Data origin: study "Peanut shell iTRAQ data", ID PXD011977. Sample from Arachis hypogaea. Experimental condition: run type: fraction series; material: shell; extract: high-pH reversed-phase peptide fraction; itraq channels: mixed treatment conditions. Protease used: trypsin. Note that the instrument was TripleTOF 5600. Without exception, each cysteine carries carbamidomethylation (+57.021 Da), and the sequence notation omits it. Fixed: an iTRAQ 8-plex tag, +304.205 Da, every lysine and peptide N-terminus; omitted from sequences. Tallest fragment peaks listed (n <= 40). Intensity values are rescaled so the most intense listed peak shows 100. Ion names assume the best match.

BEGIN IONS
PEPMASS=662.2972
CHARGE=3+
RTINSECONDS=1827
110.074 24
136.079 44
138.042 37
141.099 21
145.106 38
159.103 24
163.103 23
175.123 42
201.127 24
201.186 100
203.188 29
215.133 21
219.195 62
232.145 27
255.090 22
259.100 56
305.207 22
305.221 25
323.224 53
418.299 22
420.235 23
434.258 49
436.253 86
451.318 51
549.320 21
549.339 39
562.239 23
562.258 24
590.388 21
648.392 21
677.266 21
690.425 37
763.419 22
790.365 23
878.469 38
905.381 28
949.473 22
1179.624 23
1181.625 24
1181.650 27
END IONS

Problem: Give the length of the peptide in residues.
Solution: 15 residues.

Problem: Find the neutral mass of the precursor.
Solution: Applying (m/z − 1.00728) × 3 yields 1983.870 Da.

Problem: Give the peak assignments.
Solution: y2 +GR (232.145), y5 +NSE (562.258), y7 +ID (790.365), y8 +D (905.381), b1 +M (436.253), b2 +L (549.339), b4 +VD (763.419), b5 +D (878.469)

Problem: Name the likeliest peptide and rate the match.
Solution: {"MLVDDAMDIDNSEGR": "99%"}

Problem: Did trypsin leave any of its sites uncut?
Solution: No missed cleavages.

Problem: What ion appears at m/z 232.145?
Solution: m/z 232.145, ion y2, the last 2 residues (GR), charge 1+.

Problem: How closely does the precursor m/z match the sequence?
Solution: Calculated m/z 662.3134 implies an error of -24.5 ppm.